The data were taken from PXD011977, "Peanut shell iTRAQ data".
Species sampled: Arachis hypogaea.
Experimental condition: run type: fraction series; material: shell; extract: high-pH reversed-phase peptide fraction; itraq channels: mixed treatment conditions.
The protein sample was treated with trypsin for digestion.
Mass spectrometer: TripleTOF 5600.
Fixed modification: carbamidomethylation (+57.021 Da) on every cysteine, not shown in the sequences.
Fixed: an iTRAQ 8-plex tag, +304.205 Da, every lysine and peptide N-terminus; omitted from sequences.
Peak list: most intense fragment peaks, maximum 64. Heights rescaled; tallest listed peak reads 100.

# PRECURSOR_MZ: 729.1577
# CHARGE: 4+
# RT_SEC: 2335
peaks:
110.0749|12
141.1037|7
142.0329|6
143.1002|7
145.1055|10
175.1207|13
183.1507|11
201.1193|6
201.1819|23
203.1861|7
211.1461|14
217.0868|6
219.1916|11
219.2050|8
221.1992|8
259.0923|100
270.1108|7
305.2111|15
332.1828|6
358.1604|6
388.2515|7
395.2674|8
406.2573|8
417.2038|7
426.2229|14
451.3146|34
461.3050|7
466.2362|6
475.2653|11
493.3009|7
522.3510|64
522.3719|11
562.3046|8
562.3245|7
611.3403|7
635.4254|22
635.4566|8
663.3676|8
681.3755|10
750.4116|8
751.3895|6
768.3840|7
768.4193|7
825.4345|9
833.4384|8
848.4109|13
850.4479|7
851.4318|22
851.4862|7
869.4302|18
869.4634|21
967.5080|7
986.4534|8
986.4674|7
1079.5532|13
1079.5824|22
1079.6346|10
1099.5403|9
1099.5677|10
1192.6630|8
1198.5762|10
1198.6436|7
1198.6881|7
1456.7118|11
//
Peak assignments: 451.3146 y1 +K, 522.3510 y2 +A, 635.4254 y3 +I, 406.2573 b1 +T, 681.3755 b4 +SST, 1079.5824 b8, 1192.6630 b9 +I, 562.3046 b3-H2O, 663.3676 b4-H2O, 851.4318 b6-H2O, 611.3403 PLIATD internal, 305.2111 cleaved tag
Sequence: TSSTSTPLIATDVTISDGNLIAK (prob. 90%)
Share of listed intensity explained: 29%
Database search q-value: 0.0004
Stretches of unproven order: S2-T4, S5-L8, A10-L20